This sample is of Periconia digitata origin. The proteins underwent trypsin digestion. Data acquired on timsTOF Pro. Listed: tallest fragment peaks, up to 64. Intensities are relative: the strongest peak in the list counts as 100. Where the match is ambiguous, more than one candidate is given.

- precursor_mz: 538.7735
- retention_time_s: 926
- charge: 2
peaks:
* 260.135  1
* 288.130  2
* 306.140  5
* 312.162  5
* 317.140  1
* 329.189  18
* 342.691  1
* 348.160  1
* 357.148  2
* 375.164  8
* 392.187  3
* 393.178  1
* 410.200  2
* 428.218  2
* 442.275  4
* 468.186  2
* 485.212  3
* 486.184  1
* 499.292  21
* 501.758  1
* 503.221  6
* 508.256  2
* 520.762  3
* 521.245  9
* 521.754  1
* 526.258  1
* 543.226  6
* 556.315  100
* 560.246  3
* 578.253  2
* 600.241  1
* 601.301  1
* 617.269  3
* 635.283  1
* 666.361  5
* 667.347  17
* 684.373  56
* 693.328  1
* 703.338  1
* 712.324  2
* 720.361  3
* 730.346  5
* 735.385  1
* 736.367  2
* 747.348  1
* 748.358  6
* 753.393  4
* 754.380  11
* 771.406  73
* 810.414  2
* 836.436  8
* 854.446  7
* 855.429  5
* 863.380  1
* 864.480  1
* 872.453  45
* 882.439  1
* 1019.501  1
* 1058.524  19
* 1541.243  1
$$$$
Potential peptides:
  GFTSQGGLPGR	0.99
Modified residues: none | Theoretical neutral mass: 1075.5411 Da | Precursor error: -8.0 ppm | Matched intensity: 82% | Backbone bonds with an ion: 7 of 10 | Protein match: Uncharacterized protein (PDIGIT_LOCUS12450, A0A9W4UQT6) | Protein positions: 655-665 | Precursor neutral mass: 1075.532 Da
Annotation: 288.130 = b3-H2O; 306.140 = b3; 312.162 = y3-NH3; 329.189 = y3; 342.691 = y7^2; 375.164 = b4-H2O; 393.178 = b4; 428.218 = y9-NH3^2; 442.275 = y4; 499.292 = y5; 501.758 = y10-NH3^2; 503.221 = b5-H2O; 556.315 = y6; 560.246 = b6-H2O; 578.253 = b6; 617.269 = b7-H2O; 635.283 = b7; 667.347 = y7-NH3; 684.373 = y7; 720.361 = a8; 730.346 = b8-H2O; 748.358 = b8; 753.393 = y8-H2O; 754.380 = y8-NH3; 771.406 = y8; 854.446 = y9-H2O; 855.429 = y9-NH3; 872.453 = y9